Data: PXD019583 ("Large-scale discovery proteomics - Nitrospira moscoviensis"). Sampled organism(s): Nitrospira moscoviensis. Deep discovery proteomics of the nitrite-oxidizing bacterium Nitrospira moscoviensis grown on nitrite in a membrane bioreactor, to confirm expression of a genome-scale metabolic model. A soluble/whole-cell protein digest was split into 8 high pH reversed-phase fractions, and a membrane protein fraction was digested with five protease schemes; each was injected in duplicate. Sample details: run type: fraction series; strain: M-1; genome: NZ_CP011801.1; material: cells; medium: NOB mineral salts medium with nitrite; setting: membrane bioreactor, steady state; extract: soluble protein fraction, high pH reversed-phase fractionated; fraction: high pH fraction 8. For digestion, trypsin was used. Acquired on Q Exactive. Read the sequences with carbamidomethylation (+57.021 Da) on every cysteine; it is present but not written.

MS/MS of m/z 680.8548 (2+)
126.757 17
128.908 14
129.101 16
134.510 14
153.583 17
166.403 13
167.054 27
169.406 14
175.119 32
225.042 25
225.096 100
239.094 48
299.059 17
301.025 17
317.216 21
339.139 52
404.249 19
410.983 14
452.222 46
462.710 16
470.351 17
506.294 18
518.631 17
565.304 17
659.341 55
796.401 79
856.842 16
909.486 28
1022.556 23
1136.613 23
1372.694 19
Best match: SHNLIHGGGAIER
How sure: 99%
Modifications: none
Monoisotopic mass: 1359.7007 Da
Intensity explained: 53%
Cleavages seen: 6 of 12
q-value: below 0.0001
Protein match: Glycosyltransferase 2-like domain-containing protein (NITMOv2_3506, A0A0K2GG16)
Location: 125-137
Labelled peaks:
126.757 17 n/a
128.908 14 n/a
129.101 16 n/a
134.510 14 n/a
153.583 17 n/a
166.403 13 n/a
167.054 27 n/a
169.406 14 n/a
175.119 32 y1
225.042 25 n/a
225.096 100 b2
239.094 48 n/a
299.059 17 n/a
301.025 17 n/a
317.216 21 n/a
339.139 52 b3
404.249 19 n/a
410.983 14 n/a
452.222 46 b4
462.710 16 n/a
470.351 17 n/a
506.294 18 n/a
518.631 17 n/a
565.304 17 b5
659.341 55 y7
796.401 79 y8
856.842 16 n/a
909.486 28 y9
1022.556 23 y10
1136.613 23 y11
1372.694 19 n/a